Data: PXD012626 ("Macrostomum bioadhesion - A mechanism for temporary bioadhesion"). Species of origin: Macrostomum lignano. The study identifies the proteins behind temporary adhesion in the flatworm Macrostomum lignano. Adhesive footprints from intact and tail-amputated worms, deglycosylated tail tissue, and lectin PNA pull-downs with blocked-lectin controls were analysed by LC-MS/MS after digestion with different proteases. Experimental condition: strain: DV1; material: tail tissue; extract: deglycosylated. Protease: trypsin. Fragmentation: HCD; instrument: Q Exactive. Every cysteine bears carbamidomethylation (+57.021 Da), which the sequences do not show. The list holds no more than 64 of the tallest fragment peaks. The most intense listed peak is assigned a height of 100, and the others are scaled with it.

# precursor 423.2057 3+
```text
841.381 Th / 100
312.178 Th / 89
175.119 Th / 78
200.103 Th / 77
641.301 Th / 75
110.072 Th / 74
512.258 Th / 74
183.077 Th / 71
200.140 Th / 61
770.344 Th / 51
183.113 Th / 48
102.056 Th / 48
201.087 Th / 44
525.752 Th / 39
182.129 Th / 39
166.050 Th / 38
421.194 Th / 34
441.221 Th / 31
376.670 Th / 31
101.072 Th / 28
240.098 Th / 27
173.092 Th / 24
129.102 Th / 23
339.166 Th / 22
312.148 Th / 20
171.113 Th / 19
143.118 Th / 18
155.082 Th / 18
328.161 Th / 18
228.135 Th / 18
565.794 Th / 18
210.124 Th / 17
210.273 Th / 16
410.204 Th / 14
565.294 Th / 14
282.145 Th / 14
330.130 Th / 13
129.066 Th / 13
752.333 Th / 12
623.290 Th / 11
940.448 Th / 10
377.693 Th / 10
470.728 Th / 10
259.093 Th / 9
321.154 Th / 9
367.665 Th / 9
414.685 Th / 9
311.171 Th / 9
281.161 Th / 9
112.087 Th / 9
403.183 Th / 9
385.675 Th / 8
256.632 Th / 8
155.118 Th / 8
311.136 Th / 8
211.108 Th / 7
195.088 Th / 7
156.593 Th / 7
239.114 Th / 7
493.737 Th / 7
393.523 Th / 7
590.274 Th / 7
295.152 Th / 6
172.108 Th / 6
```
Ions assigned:
| m/z | ion |
|---|---|
| 101.07 | imm Q |
| 102.06 | imm E |
| 110.07 | imm H |
| 112.09 | imm R-NH3 |
| 143.12 | int VA-CO |
| 156.59 | y2²⁺ |
| 171.11 | int VA |
| 172.11 | a2 |
| 173.09 | int AE-CO |
| 175.12 | y1 |
| 183.08 | b2-NH3 |
| 200.10 | b2 |
| 200.14 | int QV-CO |
| 201.09 | int AE |
| 228.14 | int QV |
| 256.63 | y4²⁺ |
| 259.09 | int EE |
| 295.15 | y2-NH3 |
| 311.14 | b3-NH3 |
| 312.15 | y5-H2O²⁺ |
| 312.18 | y2 |
| 321.15 | y5²⁺ |
| 328.16 | b3 |
| 330.13 | int AEE |
| 376.67 | y6-H2O²⁺ |
| 385.68 | y6²⁺ |
| 410.20 | b4-NH3 |
| 421.19 | y7²⁺ |
| 441.22 | y3 |
| 470.73 | y8²⁺ |
| 512.26 | y4 |
| 525.75 | y9-H2O²⁺ |
| 590.27 | y10-NH3²⁺ |
| 623.29 | y5-H2O |
| 641.30 | y5 |
| 752.33 | y6-H2O |
| 770.34 | y6 |
| 841.38 | y7 |
| 940.45 | y8 |
Match: AQQVAEEAEHR [very high, 99%]
Formula: C51H82N18O20